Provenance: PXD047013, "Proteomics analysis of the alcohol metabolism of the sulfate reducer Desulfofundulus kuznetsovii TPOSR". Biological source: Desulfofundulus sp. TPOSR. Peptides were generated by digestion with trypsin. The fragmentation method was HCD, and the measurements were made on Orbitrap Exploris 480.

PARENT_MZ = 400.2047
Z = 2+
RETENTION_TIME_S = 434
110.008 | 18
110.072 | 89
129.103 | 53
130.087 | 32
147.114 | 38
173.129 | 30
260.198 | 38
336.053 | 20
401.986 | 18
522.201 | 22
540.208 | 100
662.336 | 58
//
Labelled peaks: 147.114 y1 +K | 260.198 y2 +L | 662.336 y6 | 540.208 b5 | 129.103 y1-H2O | 130.087 y1-NH3 | 522.201 b5-H2O | 110.072 imm H
Match: HGSEELK
Certainty: very likely
Modified residues: none | Elemental formula: C33H54N10O13 | Theoretical neutral mass: 798.3872 Da | Error: +9.6 ppm | Share of listed intensity explained: 83% | Source protein: Glutaryl-CoA dehydrogenase (Non-decarboxylating) (SAMN02745219_00003, A0A1M6A4N6) | Location: 101-107 | Order not shown by the fragments: G2-E5